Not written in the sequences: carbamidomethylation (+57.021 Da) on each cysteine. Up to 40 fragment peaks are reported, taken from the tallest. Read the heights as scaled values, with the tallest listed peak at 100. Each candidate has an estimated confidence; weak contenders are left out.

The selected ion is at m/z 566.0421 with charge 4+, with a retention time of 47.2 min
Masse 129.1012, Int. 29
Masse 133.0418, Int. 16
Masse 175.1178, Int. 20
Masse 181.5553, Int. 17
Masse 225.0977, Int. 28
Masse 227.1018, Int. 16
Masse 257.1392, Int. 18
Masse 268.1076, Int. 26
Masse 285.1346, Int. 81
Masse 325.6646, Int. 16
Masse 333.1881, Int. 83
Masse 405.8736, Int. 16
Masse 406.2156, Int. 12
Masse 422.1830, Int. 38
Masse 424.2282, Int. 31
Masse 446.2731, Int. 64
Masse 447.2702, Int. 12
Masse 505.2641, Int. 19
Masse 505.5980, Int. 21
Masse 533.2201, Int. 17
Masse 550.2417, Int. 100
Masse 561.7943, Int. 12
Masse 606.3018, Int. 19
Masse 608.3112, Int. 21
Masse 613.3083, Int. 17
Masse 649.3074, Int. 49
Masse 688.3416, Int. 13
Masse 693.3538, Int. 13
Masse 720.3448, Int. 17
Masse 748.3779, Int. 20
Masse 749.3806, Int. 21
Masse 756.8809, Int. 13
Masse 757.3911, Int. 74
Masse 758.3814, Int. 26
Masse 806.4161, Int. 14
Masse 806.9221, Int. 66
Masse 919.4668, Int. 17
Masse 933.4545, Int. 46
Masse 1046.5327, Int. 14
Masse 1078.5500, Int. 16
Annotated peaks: y1 (175.1178) | y3 (422.1830) | y4 (550.2417) | y5 (649.3074) | y6 (748.3779) | y8 (933.4545) | y9 (1046.5327) | y13++ (756.8809) | y14++ (806.4161) | y16++ (919.4668) | y16+++ (613.3083) | b4 (424.2282) | b6++ (325.6646) | b7 (749.3806) | b10 (1078.5500) | b11++ (608.3112) | b11+++ (405.8736) | b13++ (693.3538) | b14++ (757.3911) | b14+++ (505.2641) | b15++ (806.9221) | y4-NH3 (533.2201) | b4-H2O (406.2156) | precursor-NH3++++ (561.7943) | internal SH (225.0977) | internal PE (227.1018) | C(cam) immonium (133.0418) | b14+++ isotope (505.5980)
Top hit: AKSHPEVSIEHLGQVVQCSR
Certainty: 0.99
Mods: only the fixed ones; Molecular formula: C95H157N31O31S; Intensity explained: 65%; Source protein: Mucin-5AC (MUC5AC, P98088); Neutral mass: 2260.139 Da; Order not fixed by the main ion series: A1-H4, P5-E6, S8-E10, C18-S19
Probably mixed in: FHPGDVIYHTTDGTGGCISAR [z=4] - b2 (285.1346) | y3 (333.1881) | y4 (446.2731) | y5 (606.3018) | y7 (720.3448)

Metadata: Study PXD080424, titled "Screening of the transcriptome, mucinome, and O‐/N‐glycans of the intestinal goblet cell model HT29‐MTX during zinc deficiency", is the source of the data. The biological material was derived from Homo sapiens. Proteins were proteolysed with trypsin. These are HCD spectra acquired on Orbitrap Eclipse.